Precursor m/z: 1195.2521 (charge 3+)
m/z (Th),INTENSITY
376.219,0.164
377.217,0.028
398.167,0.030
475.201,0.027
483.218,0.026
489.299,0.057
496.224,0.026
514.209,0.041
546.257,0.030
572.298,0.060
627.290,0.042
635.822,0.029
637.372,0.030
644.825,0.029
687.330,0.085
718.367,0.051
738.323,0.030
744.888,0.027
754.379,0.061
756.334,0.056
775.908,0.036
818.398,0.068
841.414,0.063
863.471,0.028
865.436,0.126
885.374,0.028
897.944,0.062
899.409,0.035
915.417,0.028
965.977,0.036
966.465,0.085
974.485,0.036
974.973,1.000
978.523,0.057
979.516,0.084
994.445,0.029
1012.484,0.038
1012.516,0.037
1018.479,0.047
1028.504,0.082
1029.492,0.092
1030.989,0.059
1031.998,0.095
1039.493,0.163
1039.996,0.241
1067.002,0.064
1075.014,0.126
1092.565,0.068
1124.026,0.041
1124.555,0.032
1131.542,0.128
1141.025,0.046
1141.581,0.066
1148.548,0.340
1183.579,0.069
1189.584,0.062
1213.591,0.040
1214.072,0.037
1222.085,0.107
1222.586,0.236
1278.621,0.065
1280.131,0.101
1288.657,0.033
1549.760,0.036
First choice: GVTNSLDNNILFFAEPGNMNIETNLDNFIASAK (confidence 99%)
Molecular formula: C157H243N41O53S; Theoretical neutral mass: 3582.7301 Da; Mass error: +1.2 ppm; Backbone bonds with an ion: 17 of 32; Order not fixed by the main ion series: G1-L6, P16-G17, N18-M19, I21-T23, D26-F28, A30-K33
What each peak is: 376.219 -> y4+, 489.299 -> y5+, 865.436 -> y8+, 978.523 -> y9+, 1092.565 -> y10+, 718.367 -> y13++, 1549.760 -> y14+, 897.944 -> y16++, 974.973 -> y18++, 1039.493 -> y19++, 1075.014 -> y20++, 1148.548 -> y21++, 1222.085 -> y22++, 1278.621 -> y23++, 572.298 -> b6+, 687.330 -> b7+, 915.417 -> b9+, 1028.504 -> b10+, 1141.581 -> b11+, 1288.657 -> b12+, 965.977 -> y18-H2O++, 966.465 -> y18-NH3++, 1030.989 -> y19-NH3++, 1124.555 -> b11-NH3+, 1189.584 -> precursor-NH3+++, 398.167 -> internal EPGN, 514.209 -> internal PGNMN, 627.290 -> internal PGNMNI, 1039.996 -> y19++ isotope, 1222.586 -> y22++ isotope

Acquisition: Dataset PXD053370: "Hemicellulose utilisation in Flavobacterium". Species: Flavobacterium sp. F52. The proteins underwent trypsin digestion. Spectrometer: Orbitrap Fusion.